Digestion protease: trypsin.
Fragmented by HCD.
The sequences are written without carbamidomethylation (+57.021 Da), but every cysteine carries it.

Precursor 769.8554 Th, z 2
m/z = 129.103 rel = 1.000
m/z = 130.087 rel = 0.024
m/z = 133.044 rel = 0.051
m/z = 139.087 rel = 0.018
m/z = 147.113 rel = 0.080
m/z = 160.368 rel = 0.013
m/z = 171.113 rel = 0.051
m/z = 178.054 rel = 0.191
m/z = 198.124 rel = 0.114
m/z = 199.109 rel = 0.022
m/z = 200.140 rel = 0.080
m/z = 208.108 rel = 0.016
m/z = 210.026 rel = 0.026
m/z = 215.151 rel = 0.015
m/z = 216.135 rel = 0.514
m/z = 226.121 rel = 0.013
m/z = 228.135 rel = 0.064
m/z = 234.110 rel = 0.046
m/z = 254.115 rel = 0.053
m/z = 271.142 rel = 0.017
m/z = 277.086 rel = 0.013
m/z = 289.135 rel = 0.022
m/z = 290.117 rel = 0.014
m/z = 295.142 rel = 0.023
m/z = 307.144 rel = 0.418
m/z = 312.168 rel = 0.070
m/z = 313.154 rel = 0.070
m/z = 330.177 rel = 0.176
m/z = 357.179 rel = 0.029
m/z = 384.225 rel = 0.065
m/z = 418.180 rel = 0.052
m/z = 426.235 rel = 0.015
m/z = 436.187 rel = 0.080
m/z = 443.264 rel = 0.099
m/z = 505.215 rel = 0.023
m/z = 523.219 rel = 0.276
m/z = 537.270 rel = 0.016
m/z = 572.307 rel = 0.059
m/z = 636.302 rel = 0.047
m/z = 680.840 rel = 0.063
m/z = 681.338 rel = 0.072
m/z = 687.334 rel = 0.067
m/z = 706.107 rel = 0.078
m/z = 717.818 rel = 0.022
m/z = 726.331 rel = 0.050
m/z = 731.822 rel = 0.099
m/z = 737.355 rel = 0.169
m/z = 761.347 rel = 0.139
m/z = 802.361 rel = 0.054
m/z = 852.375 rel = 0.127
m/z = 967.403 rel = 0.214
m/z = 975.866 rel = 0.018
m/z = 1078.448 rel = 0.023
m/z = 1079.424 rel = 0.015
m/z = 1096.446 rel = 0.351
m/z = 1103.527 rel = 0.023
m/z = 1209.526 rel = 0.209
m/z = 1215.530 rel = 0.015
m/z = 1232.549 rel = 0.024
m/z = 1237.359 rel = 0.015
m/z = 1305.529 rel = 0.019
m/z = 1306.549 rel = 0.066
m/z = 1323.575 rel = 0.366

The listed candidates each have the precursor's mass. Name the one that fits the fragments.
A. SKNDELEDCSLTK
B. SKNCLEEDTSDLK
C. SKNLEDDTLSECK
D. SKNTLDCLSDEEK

SKNLEDDTLSECK, labeled C. Matches (b and y ions) = 8 for A, 6 for B, 20 for C and 6 for D.

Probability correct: 99%
Peak assignments: y1 147.11, y2 307.14, y3 436.19, y4 523.22, y5 636.30, y6 737.36, y7 852.38, y8 967.40, y9 1096.45, y10 1209.53, y11 1323.58, y12²⁺ 726.33, b2 216.14, b3 330.18, b4 443.26, b5 572.31, b6 687.33, b7 802.36, b10 1103.53, b11 1232.55, y1-H2O 129.10, y1-NH3 130.09, y2-H2O 289.14, y2-NH3 290.12, y3-H2O 418.18, y4-H2O 505.22, y9-H2O 1078.45, y9-NH3 1079.42, y11-NH3 1306.55, y12-NH3²⁺ 717.82, b2-H2O 198.12, b2-NH3 199.11, b3-H2O 312.17, b3-NH3 313.15, b4-NH3 426.24, b11-NH3 1215.53, prec-NH3²⁺ 761.35, internal-NL-CO 200.14, internal-NL 228.14, internal-NLE 357.18, imm(C(cam)) 133.04